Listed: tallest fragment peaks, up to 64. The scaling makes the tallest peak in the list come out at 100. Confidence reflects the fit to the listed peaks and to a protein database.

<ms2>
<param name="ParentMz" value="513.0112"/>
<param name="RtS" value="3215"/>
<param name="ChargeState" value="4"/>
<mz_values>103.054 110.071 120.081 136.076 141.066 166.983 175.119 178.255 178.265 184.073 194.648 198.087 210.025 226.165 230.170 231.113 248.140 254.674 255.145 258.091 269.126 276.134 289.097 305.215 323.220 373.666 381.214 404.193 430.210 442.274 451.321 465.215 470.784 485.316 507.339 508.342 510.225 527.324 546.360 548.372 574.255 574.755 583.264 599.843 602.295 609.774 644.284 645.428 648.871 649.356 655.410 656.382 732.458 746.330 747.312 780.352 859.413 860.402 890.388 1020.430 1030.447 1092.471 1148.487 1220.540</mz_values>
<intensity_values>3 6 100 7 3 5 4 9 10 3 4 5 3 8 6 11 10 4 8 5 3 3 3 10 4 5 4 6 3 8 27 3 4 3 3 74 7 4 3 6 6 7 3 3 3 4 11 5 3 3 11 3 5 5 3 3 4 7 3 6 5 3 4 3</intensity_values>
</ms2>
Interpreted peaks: 451.321 (y1 +K[+304.2071]); 226.165 (y1^2+); 508.342 (y2 +G); 254.674 (y2^2+); 655.410 (y3 +F); 276.134 (b2 +QF); 583.264 (b10^2+); 746.330 (b6-18); 747.312 (b6-17); 373.666 (b6-18^2+); 859.413 (b7-18); 860.402 (b7-17); 430.210 (b7-18^2+); 1020.430 (b8-17); 510.225 (b8-18^2+); 1148.487 (b10-17); 574.255 (b10-18^2+); 609.774 (b11-18^2+); 248.140 (a2); 289.097 (int C[+57.0215]AG); 110.071 (H immonium); 120.081 (F immonium); 136.076 (Y immonium); 305.215 (intact tag); 574.755 (b10-18^2+ isotope)
Peptide call: QFSYTHIC[+57.0215]AGASAFGK[+304.2071]
P(correct): 0.75
Alternative assignments: other [0.25]
Measured neutral mass: 2048.016 Da

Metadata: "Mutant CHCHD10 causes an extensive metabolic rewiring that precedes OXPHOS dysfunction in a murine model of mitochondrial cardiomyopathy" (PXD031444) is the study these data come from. In terms of species, the sample is from Mus musculus. Recorded for this sample: material: heart. Proteins were proteolysed with trypsin. Acquired on Orbitrap Fusion Lumos with HCD.